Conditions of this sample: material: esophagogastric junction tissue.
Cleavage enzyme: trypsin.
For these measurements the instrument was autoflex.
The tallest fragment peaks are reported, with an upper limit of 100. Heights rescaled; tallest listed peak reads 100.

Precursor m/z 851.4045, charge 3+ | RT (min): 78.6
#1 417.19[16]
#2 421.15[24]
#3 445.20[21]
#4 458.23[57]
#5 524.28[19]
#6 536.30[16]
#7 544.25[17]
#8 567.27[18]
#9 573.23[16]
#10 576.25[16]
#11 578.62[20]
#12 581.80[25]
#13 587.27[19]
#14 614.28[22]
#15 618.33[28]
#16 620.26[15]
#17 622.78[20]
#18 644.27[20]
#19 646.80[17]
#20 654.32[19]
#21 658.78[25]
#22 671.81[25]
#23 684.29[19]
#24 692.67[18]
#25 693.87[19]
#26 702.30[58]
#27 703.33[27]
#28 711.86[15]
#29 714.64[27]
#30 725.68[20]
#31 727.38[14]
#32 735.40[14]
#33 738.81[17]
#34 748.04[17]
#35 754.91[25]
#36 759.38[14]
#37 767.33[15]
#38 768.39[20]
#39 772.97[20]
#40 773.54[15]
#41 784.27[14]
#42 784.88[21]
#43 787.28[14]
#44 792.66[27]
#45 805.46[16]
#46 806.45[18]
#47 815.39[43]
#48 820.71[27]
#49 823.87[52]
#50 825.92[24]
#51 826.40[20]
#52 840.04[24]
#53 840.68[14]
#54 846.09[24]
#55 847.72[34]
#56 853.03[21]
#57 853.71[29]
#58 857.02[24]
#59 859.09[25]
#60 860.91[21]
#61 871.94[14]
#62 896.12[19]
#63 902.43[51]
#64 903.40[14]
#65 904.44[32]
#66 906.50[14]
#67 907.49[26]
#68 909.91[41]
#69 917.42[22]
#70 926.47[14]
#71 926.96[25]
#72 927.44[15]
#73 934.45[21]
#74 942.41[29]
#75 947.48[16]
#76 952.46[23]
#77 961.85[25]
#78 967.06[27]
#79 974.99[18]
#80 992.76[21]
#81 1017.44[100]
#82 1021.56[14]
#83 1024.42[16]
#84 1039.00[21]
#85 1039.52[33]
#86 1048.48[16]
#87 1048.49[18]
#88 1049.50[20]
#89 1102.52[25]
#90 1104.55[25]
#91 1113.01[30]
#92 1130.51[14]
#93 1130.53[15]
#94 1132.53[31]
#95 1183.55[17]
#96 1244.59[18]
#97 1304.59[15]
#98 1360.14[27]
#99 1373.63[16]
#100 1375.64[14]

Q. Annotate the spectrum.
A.
  458.23 y4
  587.27 y5
  702.30 y6
  815.39 y7
  902.43 y8
  1017.44 y9
  1130.53 y10
  1244.59 y11
  1373.63 y12
  767.33 y13^2
  823.87 y14^2
  909.91 y16^2
  805.46 b7
  906.50 b8
  711.86 b12^2
  768.39 b13^2
  825.92 b14^2
  684.29 y6-H2O
  614.28 y11-NH3^2
  581.80 b10-NH3^2
  703.33 b12-NH3^2
  759.38 b13-H2O^2
  860.91 b15-NH3^2
  1039.00 b18-H2O^2

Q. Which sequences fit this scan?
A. {"KYESIIATLC[+57.0215]ENLDSLDEPDAR": "99%"}

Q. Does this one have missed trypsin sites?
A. The number of missed sites is 1: after K1.

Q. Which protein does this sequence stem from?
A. AP-2 complex subunit beta (AP2B1, P63010), residues 424 to 445.